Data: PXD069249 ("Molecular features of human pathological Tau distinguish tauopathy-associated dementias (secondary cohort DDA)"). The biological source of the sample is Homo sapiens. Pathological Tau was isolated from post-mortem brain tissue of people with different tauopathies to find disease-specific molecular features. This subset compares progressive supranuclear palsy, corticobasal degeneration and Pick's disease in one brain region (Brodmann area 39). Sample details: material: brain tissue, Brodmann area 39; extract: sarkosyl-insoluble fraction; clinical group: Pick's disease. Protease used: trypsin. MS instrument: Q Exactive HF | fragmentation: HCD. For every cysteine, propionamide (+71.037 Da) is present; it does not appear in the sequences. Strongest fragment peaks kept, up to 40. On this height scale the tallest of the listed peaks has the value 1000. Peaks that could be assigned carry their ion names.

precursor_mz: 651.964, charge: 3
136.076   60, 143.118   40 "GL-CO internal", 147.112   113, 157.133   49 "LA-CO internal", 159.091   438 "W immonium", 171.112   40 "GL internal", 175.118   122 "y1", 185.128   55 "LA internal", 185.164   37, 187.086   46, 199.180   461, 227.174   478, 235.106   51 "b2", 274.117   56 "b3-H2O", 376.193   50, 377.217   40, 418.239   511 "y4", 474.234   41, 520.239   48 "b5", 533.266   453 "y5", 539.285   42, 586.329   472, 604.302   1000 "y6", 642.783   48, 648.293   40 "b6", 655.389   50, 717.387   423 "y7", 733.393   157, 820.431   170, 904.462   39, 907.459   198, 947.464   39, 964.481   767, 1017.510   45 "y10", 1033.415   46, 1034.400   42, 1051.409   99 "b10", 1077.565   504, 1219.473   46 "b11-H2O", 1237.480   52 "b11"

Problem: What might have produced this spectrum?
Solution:
1. FSGLDQCDGGWLADGSVR 99%
Likely also present: ILIGSSFPLSGGR [z=2] - b2 227.174, y4 376.193, y6 586.329, y7 733.393, y8 820.431, y9 907.459, y10 964.481, y11 1077.565